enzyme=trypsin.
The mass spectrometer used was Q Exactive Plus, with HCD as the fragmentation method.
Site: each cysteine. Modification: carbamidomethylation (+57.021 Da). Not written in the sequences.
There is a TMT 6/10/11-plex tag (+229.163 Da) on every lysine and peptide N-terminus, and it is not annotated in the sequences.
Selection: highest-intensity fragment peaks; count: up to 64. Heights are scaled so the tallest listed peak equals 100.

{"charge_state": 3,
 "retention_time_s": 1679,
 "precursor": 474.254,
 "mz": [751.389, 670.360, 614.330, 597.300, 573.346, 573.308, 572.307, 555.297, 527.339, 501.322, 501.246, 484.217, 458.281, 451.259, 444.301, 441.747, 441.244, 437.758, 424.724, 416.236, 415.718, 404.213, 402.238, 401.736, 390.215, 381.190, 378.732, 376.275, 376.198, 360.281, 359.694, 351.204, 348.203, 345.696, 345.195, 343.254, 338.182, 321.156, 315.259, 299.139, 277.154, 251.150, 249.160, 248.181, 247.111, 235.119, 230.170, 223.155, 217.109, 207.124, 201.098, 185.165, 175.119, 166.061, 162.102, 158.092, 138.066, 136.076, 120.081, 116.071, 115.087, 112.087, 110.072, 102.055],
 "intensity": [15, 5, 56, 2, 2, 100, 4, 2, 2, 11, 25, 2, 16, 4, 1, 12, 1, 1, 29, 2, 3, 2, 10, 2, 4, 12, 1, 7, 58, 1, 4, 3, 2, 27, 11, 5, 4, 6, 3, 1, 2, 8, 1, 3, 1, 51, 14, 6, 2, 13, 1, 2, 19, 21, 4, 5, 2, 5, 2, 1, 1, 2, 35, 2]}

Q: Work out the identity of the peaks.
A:
y1+ +R	175.12
y2+ +Y	338.18
y3+ +Y	501.25
y4+ +L	614.33
y5+ +H	751.39
y5++	376.20
y6++ +P	424.72
b1+ +L	343.25
b2+ +D	458.28
b3+ +D	573.31
b4+ +P	670.36
b5++ +H	404.21
y1-NH3+	158.09
y2-NH3+	321.16
y3-NH3+	484.22
y4-NH3+	597.30
b3-H2O+	555.30
a1+	315.26
int. PH-CO	207.12
int. HL-CO	223.16
int. PH	235.12
int. LY-CO	249.16
int. HL	251.15
int. LY	277.15
int. PHL	348.20
imm. H	110.07
imm. R-NH3	112.09
imm. Y	136.08
cleaved tag	230.17

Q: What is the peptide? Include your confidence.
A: LDDPHLYYR [99%]